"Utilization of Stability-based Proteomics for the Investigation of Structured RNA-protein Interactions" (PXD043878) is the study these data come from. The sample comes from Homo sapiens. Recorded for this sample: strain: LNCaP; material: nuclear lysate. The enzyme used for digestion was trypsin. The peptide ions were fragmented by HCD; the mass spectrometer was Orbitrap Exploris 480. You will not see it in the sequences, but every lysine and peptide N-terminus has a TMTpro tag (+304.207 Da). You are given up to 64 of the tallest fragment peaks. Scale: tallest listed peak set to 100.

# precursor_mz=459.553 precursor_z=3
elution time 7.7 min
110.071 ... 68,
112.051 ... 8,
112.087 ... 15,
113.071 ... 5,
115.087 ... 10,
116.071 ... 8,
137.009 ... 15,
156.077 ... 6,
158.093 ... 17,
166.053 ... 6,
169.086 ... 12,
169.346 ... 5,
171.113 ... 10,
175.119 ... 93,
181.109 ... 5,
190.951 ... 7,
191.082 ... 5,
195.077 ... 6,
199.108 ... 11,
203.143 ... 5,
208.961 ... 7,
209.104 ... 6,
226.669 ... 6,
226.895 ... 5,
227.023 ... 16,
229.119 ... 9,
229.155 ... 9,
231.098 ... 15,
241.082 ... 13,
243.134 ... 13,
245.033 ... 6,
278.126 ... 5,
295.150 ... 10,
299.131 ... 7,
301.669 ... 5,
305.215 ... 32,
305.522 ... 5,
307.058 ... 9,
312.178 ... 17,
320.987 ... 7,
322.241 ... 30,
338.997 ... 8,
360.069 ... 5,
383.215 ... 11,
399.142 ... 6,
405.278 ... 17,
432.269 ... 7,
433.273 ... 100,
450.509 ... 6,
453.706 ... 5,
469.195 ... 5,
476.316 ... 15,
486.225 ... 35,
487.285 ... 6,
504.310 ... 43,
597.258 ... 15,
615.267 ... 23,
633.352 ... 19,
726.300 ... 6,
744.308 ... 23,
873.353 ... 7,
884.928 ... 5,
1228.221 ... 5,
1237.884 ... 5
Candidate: QAEEECAHR, probability 0.99
Modifications: only the fixed ones; Calculated monoisotopic mass: 1375.6475 Da; Matched intensity: 64%; Bond coverage: 8 of 8; Organism: Homo sapiens; Neutral mass: 1375.637 Da
Fragment ions: 433.273 (b1), 175.119 (y1), 110.071 (H immonium), 504.310 (b2), 486.225 (y4), 305.215 (whole tag), 744.308 (y6), 615.267 (y5), 633.352 (b3), 312.178 (y2), 158.093 (y1-NH3), 405.278 (a1), 476.316 (a2), 597.258 (y5-H2O), 112.087 (R-NH3 immonium), 383.215 (y3), 295.150 (y2-NH3), 873.353 (y7), 299.131 (y5-H2O^2), 487.285 (b2-NH3), 209.104 (int. AH), 726.300 (y6-H2O), 181.109 (int. AH-CO), 469.195 (y4-NH3)